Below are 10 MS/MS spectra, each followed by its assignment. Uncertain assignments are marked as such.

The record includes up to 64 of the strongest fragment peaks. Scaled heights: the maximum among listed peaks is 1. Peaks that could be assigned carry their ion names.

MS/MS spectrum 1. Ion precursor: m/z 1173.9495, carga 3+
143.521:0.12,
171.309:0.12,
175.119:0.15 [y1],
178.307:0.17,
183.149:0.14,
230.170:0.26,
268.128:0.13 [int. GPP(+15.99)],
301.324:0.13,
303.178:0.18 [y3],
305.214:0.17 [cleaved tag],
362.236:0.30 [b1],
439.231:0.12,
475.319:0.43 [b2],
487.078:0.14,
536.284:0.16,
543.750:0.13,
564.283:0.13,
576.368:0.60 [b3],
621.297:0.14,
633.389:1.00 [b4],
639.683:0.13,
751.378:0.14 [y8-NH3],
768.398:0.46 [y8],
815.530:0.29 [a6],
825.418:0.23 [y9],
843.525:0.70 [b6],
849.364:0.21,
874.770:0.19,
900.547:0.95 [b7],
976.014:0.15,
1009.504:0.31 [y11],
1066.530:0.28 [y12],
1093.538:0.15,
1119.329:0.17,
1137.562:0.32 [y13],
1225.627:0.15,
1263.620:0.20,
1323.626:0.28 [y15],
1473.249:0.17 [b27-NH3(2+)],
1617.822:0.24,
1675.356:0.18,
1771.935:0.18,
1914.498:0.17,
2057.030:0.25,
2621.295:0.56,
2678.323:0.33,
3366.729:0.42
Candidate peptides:
1. (+304.21)-GLTGPIGPP(+15.99)GP(+15.99)AGAP(+15.99)GDK(+304.21)GEAGPSGPP(+15.99)GPTGAR, doubtful, 15%
2. (+304.21)-GLTGPIGP(+15.99)P(+15.99)GPAGAP(+15.99)GDK(+304.21)GEAGPSGPP(+15.99)GPTGAR, doubtful, 15%
The site of the modification is ambiguous.

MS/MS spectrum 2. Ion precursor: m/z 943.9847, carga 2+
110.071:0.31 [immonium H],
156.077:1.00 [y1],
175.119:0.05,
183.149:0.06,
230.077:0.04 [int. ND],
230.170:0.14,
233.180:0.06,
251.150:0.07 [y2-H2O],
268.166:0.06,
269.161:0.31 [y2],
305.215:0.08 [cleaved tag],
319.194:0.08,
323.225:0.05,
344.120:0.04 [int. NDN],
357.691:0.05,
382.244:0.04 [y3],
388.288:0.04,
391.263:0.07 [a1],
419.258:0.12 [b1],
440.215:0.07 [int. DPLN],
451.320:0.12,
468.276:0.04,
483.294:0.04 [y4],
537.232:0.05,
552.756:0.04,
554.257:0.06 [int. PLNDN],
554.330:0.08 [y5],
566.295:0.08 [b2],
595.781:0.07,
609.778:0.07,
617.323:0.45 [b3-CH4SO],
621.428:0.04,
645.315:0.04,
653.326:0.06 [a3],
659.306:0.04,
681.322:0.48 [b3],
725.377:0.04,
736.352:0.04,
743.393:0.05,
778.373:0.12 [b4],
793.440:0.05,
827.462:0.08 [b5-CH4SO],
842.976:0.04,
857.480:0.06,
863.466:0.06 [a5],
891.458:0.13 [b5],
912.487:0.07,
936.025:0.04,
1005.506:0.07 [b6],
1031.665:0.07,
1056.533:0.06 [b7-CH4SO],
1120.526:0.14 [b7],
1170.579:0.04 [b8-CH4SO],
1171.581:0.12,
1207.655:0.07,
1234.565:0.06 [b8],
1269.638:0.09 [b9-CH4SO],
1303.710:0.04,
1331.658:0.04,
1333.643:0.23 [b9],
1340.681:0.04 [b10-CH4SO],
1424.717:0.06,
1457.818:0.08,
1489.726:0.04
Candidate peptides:
1. (+304.21)-NM(+15.99)DPLNDNVATLLH, confident, 99%
Explained intensity: 69%
Bonds covered: 13 of 13

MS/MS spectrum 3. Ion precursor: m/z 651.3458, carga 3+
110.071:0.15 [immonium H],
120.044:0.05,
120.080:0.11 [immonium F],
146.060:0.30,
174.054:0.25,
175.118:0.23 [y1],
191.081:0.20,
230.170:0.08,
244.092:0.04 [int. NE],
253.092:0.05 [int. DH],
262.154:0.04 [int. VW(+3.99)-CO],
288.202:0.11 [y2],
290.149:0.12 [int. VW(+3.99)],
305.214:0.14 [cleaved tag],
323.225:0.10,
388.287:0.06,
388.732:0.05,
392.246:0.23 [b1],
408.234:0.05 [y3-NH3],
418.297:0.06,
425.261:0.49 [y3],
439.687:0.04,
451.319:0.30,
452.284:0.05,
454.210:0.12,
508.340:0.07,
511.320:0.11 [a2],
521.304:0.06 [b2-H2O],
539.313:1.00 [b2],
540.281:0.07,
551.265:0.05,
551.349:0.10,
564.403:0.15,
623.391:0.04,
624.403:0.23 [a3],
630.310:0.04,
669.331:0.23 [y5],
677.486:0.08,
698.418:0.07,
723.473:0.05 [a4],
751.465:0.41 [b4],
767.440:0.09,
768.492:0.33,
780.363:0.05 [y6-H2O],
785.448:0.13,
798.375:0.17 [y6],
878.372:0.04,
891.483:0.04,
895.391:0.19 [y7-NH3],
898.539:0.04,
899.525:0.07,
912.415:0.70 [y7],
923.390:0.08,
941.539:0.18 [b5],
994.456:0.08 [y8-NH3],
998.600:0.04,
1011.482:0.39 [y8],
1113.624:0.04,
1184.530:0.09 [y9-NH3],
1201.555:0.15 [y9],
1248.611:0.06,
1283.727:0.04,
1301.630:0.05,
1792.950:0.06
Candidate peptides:
1. (+304.21)-SFLVW(+3.99)VNEEDHLR, fairly confident, 90%
Explained intensity: 63%
Bonds covered: 10 of 12

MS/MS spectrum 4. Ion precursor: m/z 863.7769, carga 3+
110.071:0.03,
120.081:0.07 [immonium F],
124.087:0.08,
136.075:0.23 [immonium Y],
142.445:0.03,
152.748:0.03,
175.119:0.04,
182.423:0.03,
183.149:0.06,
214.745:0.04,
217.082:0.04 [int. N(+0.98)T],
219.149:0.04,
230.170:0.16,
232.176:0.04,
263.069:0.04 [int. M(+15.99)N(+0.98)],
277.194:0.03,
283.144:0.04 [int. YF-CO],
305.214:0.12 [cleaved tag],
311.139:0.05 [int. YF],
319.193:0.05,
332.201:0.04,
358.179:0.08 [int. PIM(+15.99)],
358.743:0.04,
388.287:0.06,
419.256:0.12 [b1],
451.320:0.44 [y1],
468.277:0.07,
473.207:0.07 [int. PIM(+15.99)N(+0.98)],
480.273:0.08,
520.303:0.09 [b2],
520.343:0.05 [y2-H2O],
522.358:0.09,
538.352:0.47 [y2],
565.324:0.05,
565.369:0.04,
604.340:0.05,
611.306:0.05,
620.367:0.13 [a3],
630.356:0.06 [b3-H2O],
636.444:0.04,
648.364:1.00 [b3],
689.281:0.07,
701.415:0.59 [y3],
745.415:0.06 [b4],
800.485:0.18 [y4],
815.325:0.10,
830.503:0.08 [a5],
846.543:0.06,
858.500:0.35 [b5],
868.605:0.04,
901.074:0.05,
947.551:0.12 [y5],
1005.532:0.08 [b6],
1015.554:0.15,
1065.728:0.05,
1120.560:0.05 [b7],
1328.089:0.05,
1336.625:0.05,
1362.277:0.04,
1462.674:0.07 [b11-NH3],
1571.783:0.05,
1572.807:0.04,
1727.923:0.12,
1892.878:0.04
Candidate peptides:
1. (+304.21)-NTQPIM(+15.99)N(+0.98)TNGSYFVYSK(+304.21), fairly confident, 85%
2. (+304.21)-NTQPIM(+15.99)NTN(+0.98)GSYFVYSK(+304.21), doubtful, 5%
Explained intensity: 68%
Bonds covered: 12 of 16

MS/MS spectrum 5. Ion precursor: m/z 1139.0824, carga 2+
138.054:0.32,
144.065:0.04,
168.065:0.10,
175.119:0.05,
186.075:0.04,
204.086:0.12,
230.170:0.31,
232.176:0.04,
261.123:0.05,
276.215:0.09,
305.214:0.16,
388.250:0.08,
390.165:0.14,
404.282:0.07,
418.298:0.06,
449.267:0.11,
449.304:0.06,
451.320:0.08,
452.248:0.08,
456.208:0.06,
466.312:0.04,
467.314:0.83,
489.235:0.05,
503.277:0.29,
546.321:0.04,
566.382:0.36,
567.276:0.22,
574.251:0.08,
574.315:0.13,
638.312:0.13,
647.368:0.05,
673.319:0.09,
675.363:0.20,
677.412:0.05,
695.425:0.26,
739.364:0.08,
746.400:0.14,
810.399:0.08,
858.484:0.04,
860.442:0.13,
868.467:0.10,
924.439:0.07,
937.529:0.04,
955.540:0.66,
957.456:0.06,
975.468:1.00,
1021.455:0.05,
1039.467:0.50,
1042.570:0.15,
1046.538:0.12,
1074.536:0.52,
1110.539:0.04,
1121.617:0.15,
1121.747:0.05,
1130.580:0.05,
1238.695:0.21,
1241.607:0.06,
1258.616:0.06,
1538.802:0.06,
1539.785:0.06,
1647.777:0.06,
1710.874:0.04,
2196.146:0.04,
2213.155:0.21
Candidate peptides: no reliable match

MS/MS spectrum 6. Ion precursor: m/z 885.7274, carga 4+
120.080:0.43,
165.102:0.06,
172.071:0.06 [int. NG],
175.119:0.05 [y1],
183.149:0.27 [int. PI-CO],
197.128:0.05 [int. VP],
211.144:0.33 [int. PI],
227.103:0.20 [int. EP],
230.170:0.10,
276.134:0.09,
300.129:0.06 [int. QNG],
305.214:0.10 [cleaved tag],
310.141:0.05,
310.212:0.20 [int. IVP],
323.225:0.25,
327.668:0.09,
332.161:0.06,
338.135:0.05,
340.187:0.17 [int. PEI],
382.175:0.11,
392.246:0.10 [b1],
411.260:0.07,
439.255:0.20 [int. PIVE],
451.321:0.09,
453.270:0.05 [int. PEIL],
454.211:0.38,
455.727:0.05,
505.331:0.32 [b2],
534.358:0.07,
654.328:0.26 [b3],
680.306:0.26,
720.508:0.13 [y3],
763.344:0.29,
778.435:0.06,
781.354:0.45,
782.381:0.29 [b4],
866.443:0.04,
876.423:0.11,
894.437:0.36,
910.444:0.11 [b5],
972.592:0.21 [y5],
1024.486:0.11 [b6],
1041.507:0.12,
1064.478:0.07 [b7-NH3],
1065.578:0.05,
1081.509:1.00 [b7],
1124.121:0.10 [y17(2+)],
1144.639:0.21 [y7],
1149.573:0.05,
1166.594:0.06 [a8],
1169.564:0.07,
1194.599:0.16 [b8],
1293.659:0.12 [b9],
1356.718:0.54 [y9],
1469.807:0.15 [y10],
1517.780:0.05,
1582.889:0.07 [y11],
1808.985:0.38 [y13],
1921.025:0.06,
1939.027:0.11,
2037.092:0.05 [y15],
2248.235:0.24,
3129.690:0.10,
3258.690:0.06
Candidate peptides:
1. [+304.2071]-SIC[+45.9877]QQNGIVPIVEPEILPDGDHDLK[+304.2071]R, fairly confident, 90%

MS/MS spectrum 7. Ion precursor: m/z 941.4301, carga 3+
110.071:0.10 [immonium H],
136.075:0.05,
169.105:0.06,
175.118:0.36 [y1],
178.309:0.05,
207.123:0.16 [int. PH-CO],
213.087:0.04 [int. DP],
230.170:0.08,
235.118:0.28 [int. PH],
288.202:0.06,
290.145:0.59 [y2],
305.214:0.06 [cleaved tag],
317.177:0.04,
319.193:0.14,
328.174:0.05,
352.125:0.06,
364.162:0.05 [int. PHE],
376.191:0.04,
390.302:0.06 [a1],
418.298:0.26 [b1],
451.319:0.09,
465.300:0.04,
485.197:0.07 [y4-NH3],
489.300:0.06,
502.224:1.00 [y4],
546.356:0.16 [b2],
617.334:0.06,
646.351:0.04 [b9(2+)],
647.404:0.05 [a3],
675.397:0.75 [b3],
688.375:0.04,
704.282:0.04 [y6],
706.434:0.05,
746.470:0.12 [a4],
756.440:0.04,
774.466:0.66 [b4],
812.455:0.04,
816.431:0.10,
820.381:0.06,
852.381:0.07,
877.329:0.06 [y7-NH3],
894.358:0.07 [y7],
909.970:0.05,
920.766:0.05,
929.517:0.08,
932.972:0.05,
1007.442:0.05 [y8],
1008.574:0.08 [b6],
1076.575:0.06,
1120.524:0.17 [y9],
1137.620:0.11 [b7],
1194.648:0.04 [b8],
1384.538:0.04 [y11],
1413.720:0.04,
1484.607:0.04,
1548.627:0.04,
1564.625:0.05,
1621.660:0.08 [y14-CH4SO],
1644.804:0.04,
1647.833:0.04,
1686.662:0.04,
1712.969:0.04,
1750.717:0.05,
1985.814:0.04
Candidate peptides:
1. [+304.2071]-LQEVPHEGPM[+15.9949]C[+45.9877]DLLW[+3.9949]SDPDDR, tentative, 40%

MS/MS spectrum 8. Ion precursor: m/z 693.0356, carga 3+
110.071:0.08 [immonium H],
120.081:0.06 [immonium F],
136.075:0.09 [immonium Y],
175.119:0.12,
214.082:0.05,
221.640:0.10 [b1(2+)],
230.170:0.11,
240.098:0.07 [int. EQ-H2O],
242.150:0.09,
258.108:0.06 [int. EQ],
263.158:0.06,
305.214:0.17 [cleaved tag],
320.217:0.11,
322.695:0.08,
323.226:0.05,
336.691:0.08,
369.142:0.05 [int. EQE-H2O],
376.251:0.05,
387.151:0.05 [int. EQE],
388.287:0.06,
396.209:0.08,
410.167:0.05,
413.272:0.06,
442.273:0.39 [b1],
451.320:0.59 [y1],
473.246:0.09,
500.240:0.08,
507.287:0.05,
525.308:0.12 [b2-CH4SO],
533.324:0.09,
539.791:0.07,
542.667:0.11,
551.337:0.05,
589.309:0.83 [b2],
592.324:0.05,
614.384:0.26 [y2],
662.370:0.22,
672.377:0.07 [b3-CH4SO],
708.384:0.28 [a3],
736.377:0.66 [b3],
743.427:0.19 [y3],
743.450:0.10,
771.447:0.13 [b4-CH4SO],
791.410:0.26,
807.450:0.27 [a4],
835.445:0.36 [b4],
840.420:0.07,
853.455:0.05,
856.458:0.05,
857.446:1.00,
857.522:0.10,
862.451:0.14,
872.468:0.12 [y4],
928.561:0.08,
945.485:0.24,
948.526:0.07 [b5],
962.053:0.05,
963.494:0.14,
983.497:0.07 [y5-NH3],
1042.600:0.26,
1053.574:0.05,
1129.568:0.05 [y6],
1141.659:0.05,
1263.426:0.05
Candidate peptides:
1. (+304.21)-HM(+15.99)FVLEQEEYK(+304.21), confident, 99%
Explained intensity: 53%
Bonds covered: 9 of 10

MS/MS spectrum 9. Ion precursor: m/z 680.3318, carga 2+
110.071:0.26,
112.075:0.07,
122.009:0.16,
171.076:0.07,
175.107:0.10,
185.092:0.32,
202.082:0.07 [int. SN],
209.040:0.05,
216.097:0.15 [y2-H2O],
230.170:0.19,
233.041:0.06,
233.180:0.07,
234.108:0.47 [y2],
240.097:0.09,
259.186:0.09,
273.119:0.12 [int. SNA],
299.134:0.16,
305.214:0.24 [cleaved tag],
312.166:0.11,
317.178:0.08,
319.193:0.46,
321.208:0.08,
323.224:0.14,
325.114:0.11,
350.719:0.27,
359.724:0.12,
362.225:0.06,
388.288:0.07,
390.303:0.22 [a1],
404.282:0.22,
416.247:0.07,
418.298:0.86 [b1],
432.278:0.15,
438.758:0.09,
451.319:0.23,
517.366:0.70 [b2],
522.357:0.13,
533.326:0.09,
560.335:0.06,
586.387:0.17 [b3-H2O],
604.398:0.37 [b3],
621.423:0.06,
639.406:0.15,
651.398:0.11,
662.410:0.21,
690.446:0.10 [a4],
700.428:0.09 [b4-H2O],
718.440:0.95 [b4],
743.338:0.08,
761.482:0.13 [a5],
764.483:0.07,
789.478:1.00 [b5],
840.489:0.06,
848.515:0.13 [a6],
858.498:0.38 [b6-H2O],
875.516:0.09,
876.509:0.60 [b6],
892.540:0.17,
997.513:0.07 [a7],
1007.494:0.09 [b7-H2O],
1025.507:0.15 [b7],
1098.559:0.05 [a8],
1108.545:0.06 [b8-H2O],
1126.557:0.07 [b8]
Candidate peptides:
1. [+304.2071]-IVSNASC[+45.9877]TTN, fairly confident, 90%

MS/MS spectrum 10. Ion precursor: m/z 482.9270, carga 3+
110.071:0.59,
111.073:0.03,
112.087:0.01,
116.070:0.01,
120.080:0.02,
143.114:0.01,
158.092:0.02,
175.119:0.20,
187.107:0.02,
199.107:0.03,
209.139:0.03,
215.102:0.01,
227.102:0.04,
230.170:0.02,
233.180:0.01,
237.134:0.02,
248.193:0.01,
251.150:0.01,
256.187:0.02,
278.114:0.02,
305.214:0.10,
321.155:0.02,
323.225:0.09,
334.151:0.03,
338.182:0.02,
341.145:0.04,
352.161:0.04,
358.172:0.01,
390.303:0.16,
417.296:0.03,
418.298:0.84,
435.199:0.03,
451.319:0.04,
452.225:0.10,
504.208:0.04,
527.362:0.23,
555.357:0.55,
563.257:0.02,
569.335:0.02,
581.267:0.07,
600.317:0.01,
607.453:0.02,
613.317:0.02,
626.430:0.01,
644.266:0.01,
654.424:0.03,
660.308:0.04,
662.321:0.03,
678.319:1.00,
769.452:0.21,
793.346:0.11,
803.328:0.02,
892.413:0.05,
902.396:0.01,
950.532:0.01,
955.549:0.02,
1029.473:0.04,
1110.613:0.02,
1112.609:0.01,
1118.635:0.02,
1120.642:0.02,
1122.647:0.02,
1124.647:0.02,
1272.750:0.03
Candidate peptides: none found

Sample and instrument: The sample derives from Mus musculus. The proteins were cleaved with trypsin. The instrument was Orbitrap Fusion Lumos.